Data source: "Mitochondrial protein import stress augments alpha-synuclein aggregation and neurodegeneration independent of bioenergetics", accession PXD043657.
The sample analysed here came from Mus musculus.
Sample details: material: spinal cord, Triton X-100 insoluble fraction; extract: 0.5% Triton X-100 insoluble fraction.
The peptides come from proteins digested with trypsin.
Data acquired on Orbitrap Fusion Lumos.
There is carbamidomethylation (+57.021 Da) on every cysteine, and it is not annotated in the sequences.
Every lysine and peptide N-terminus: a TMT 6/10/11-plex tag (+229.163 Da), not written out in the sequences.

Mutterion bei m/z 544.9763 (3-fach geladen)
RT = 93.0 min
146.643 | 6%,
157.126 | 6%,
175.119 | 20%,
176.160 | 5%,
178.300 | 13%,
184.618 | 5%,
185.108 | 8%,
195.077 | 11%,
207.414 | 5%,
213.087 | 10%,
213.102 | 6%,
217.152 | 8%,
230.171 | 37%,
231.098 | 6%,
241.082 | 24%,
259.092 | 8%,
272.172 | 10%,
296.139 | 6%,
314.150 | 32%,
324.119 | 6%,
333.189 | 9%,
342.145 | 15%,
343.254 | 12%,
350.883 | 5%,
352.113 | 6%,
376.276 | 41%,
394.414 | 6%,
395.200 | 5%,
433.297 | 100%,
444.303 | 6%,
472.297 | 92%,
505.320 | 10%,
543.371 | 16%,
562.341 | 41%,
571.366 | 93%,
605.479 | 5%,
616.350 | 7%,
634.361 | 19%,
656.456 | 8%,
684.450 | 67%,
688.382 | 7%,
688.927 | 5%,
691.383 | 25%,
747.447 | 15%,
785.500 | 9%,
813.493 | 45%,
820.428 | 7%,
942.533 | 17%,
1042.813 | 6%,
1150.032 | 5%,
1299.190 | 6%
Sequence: LEVIEEEEGK, firm
Monoisotopic mass: 1631.9024 Da
Explained intensity: 70%
Protein match: 480-kDa ankyrinG (Ank3, W6PPR4)
Protein positions: 3435-3444
Measured neutral mass: 1631.907 Da
Peak identities: 217.152 y2++, 230.171 whole tag, 231.098 int. EE-CO, 241.082 int. EE-H2O, 259.092 int. EE, 343.254 b1+, 376.276 y1+, 433.297 y2+, 444.303 a2+, 472.297 b2+, 543.371 a3+, 562.341 y3+, 571.366 b3+, 656.456 a4+, 684.450 b4+, 691.383 y4+, 785.500 a5+, 813.493 b5+, 820.428 y5+, 942.533 b6+